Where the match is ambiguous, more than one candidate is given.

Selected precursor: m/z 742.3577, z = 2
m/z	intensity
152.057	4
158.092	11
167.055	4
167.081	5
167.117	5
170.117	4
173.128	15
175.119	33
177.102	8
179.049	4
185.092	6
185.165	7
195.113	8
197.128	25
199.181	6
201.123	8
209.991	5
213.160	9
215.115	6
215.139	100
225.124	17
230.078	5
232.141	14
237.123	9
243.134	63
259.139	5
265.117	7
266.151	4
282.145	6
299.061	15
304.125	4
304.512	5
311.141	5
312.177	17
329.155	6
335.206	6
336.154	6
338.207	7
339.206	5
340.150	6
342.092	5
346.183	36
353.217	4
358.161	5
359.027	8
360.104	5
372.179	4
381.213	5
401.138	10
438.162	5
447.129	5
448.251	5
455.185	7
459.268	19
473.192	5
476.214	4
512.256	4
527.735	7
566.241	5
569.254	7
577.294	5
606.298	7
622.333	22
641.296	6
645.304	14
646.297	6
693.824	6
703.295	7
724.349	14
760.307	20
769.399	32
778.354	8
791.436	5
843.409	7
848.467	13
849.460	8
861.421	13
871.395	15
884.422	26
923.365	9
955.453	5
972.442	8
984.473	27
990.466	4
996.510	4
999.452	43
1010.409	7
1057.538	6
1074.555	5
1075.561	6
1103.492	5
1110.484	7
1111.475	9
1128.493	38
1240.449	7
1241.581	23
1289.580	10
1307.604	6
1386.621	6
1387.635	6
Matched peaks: 175.119 (y1 +R), 346.183 (y3 +GN), 459.268 (y4 +I), 622.333 (y5 +Y), 769.399 (y6 +F), 884.422 (y7 +D), 999.452 (y8 +D), 1128.493 (y9 +E), 1241.581 (y10 +L), 243.134 (b2 +EL), 158.092 (y1-NH3), 329.155 (y3-NH3), 1110.484 (y9-H2O), 1111.475 (y9-NH3), 225.124 (b2-H2O), 338.207 (b3-H2O), 215.139 (a2), 311.141 (internal FY), 340.150 (internal LED-H2O), 342.092 (internal EDD-H2O), 358.161 (internal LED), 360.104 (internal EDD)
Candidate sequences:
  ELLEDDFYIGNR 99%
PTMs: none
Elemental formula: C66H98N16O23
Calculated mass: 1482.6991 Da
Matched intensity: 47%
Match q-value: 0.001
Residues whose order the peaks leave open: E1-L2, G10-N11

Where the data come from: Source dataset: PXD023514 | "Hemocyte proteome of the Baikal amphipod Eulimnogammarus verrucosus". Sample details: organism: Eulimnogammarus verrucosus; material: hemocytes. Cleaved with trypsin. Note that the instrument was Q Exactive.